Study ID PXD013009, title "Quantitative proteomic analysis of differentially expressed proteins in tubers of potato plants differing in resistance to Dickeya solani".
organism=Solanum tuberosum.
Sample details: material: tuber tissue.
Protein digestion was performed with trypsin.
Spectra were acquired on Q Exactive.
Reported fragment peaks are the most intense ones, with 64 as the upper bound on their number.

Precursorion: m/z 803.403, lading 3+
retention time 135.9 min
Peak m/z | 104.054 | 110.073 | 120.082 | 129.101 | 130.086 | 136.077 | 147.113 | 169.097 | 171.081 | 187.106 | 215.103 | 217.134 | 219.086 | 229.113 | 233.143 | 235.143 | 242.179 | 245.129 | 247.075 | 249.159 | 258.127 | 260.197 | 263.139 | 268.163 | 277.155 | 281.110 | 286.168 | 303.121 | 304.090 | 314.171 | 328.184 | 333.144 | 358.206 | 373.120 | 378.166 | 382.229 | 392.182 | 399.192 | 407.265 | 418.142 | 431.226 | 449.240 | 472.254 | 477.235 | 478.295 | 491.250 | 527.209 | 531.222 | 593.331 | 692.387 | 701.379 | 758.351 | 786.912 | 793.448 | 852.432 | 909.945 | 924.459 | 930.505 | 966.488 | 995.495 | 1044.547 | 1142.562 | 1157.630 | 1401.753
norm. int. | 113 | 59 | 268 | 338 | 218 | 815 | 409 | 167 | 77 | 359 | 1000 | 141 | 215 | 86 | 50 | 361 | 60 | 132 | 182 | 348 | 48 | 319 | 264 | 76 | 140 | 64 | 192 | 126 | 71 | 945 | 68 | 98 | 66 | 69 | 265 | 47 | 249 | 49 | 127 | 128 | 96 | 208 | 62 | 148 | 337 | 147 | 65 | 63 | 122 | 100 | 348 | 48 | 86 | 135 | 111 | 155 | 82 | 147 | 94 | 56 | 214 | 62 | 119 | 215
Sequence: VDVYIDMGNPFLNHTVDAFLK
Conf.: 99%
Formula: C111H166N26O32S; Calculated mass: 2407.1882 Da; Measured neutral mass: 2407.187 Da; Residues the ladder does not order: V1-D2, G8-N9, P10-F11, T15-V16, D17-A18
Fragment annotation: 147.113 (y1 +K), 260.197 (y2 +L), 407.265 (y3 +F), 593.331 (y5 +DA), 793.448 (y7 +TV), 930.505 (y8 +H), 1044.547 (y9 +N), 1157.630 (y10 +L), 1401.753 (y12 +PF), 701.379 (y12²⁺), 786.912 (y14²⁺ +GN), 852.432 (y15²⁺ +M), 909.945 (y16²⁺ +D), 966.488 (y17²⁺ +I), 215.103 (b2 +VD), 314.171 (b3 +V), 477.235 (b4 +Y), 129.101 (y1-H2O), 130.086 (y1-NH3), 187.106 (a2), 449.240 (a4), 217.134 (internal-PF-CO), 235.143 (internal-VY-CO), 245.129 (internal-PF), 247.075 (internal-DM), 249.159 (internal-YI-CO), 263.139 (internal-VY), 277.155 (internal-YI), 378.166 (internal-DVY), 392.182 (internal-YID), 418.142 (internal-DMGN), 472.254 (internal-NPFL), 491.250 (internal-DVYI), 104.054 (imm M), 110.073 (imm H), 120.082 (imm F), 136.077 (imm Y)